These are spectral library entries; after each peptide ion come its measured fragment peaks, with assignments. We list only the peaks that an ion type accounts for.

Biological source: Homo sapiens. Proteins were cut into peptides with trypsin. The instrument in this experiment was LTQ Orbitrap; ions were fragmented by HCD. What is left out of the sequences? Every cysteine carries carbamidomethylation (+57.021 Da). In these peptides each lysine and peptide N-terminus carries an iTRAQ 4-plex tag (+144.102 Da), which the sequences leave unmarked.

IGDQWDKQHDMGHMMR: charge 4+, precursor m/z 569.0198
110.071 86 immonium H
145.109 36 tag ion
159.091 14 immonium W
167.093 22 int(GH-CO)
175.119 24 y1
195.087 12 int(GH)
258.193 7 b1
287.633 7 y4++
306.159 13 y2
388.230 9 int(DK)
401.263 14 int(KQ)
402.244 9 a3
430.241 100 b3
437.199 61 y3
504.587 16 b10+++
504.921 23 b10+++ M+1
558.300 27 b4
566.305 11 b7++
574.259 11 y4
630.334 22 b8++
630.836 26 b8++ M+1
631.279 58 y5
653.350 10 int(DKQH)
762.319 28 y6
859.403 10 b6
Confidence: 0.99